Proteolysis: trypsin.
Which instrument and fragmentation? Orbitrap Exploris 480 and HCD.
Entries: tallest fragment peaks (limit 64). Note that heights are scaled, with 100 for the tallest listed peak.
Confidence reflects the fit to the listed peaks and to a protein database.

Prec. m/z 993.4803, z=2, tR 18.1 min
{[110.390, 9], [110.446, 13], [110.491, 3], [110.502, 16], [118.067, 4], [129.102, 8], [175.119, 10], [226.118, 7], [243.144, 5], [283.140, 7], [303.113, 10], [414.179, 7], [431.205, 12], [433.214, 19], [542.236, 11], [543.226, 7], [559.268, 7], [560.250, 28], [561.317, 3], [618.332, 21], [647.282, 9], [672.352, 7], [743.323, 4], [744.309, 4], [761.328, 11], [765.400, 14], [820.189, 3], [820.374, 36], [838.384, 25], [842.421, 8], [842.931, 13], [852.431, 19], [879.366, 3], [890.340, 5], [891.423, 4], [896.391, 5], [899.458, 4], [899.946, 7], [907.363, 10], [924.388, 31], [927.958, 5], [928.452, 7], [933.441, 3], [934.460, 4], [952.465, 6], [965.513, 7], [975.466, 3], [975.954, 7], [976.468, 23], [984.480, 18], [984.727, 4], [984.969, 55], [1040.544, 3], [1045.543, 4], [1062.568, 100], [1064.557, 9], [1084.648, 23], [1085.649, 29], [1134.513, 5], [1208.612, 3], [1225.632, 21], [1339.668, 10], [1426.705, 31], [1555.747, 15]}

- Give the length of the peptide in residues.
  18 residues in total.

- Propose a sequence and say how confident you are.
  1. MGNKESNYPLSFGKGSNR (99%)

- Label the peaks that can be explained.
  y1 (175.119) | internal NK (243.144) | b3 (303.113) | b4-NH3 (414.179) | b4 (431.205) | y4 (433.214) | b5-H2O (542.236) | b5-NH3 (543.226) | b5 (560.250) | y6 (618.332) | b6 (647.282) | b7 (761.328) | y7 (765.400) | y15^2 (842.421) | y8 (852.431) | a8 (896.391) | b8-NH3 (907.363) | b8 (924.388) | y17^2 (927.958) | y17^2 iso1 (928.452) | y9 (965.513) | precursor-H2O^2 (984.480) | precursor-NH3^2 (984.969) | y10-NH3 (1045.543) | y10 (1062.568) | b10 (1134.513) | y11-NH3 (1208.612) | y11 (1225.632) | y12 (1339.668) | y13 (1426.705) | y14 (1555.747)

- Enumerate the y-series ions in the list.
  y1, y4, y6, y7, y8, y9, y10, y11, y12, y13, y14, y15 and y17.

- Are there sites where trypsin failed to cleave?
  The sequence shows 2: after K4 and K14.

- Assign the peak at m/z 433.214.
  It is y4 at m/z 433.214: the last 4 residues (GSNR), charge 1+.

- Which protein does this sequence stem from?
  Sulfatase (Amuc_1755, B2UML7), residues 367 to 384.